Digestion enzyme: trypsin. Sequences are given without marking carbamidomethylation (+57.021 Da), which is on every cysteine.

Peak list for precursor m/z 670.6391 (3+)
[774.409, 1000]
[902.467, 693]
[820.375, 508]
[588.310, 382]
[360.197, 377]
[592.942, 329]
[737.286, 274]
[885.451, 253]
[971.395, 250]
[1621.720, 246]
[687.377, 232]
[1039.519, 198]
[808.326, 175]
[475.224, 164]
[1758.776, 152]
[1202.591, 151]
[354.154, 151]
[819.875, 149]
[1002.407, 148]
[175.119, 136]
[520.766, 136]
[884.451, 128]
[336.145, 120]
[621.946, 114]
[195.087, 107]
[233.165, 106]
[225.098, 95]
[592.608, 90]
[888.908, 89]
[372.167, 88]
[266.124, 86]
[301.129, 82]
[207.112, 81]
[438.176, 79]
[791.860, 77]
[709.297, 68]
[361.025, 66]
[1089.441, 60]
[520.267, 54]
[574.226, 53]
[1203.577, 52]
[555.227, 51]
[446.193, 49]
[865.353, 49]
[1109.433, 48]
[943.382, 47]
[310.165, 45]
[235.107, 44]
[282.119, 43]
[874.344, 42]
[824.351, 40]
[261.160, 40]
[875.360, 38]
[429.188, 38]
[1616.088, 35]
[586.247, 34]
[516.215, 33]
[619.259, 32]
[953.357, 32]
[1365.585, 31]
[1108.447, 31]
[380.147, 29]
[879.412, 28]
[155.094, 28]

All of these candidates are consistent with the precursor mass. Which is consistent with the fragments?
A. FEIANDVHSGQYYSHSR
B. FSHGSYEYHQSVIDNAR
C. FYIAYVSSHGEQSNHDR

FSHGSYEYHQSVIDNAR, labeled B.

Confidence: 99%
Peak identities: 175.119 is y1; 195.087 is int(HG); 207.112 is a2; 225.098 is int(SH); 235.107 is b2; 266.124 is int(HQ); 282.119 is int(SHG); 301.129 is int(YH); 354.154 is b3-H2O; 360.197 is y3; 372.167 is b3; 380.147 is int(SYE); 429.188 is b4; 475.224 is y4; 516.215 is b5; 520.267 is y9++; 588.310 is y5; 592.608 is y15+++; 687.377 is y6; 774.409 is y7; 808.326 is b7; 819.875 is y14++; 884.451 is y8-H2O; 885.451 is y8-NH3; 902.467 is y8; 971.395 is b8; 1039.519 is y9; 1108.447 is b9; 1202.591 is y10; 1621.720 is y14-NH3; 1758.776 is y15-NH3